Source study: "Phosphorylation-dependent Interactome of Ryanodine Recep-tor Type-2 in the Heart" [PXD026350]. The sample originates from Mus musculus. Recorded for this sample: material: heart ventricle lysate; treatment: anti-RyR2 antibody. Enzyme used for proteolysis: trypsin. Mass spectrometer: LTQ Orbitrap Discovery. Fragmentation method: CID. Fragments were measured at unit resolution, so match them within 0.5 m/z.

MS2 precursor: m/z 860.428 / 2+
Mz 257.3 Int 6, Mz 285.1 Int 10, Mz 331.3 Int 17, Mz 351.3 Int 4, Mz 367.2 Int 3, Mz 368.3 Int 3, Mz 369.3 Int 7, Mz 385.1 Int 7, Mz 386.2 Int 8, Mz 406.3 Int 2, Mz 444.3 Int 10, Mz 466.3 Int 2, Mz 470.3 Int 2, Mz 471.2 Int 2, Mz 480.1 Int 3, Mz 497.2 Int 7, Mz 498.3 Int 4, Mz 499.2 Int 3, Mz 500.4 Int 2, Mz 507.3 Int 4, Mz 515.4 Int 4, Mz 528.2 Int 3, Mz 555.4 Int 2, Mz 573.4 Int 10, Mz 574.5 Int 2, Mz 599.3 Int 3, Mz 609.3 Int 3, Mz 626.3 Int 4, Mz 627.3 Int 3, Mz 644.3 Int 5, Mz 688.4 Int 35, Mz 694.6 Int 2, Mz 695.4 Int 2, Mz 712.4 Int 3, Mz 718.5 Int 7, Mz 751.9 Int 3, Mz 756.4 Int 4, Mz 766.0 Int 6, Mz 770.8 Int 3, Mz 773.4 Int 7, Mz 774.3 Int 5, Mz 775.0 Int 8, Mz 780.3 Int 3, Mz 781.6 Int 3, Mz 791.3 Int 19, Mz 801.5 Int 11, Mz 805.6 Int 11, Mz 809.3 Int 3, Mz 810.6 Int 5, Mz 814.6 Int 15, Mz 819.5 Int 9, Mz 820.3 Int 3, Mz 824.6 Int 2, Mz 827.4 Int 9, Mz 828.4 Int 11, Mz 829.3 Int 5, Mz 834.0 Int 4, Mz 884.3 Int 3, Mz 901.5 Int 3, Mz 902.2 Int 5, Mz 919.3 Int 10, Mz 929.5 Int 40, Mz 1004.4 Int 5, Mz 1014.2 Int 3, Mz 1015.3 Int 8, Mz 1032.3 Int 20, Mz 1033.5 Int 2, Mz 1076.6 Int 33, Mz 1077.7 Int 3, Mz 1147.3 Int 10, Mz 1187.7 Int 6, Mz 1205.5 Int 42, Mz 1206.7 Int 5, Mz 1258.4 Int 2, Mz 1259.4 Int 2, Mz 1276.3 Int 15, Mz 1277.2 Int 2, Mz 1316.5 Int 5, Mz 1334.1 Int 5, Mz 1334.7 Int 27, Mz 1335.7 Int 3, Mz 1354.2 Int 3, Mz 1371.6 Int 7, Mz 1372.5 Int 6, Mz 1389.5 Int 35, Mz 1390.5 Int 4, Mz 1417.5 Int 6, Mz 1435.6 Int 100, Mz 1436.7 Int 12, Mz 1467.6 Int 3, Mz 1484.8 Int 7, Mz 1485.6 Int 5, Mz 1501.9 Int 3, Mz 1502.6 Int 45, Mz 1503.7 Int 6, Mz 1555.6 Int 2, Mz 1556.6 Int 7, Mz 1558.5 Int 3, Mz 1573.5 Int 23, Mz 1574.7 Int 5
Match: (cam)-NLTEEM(ox)AGLDEIIAK
How sure: 65%
Alternative assignments: none in contention
Peak labels:
285.1: b2+
331.3: y3+
386.2: b3+
444.3: y4+
497.2: b4-H2O+
515.4: b4+
573.4: y5+
574.5: y5+ isotope
626.3: b5-H2O+
644.3: b5+
688.4: y6+
775.0: y14++
791.3: b6+
801.5: y7+
902.2: b8-NH3+
919.3: b8+
929.5: y9+
1004.4: a9+
1015.3: b9-NH3+
1032.3: b9+
1076.6: y10+
1077.7: y10+ isotope
1147.3: b10+
1187.7: y11-H2O+
1205.5: y11+
1258.4: b11-H2O+
1276.3: b11+
1277.2: b11+ isotope
1316.5: y12-H2O+
1334.7: y12+
1335.7: y12+ isotope
1371.6: b12-H2O+
1389.5: b12+
1390.5: b12+ isotope
1417.5: y13-H2O+
1435.6: y13+
1436.7: y13+ isotope
1502.6: b13+
1503.7: b13+ isotope
1555.6: b14-H2O+
1556.6: b14-NH3+
1573.5: b14+
1574.7: b14+ isotope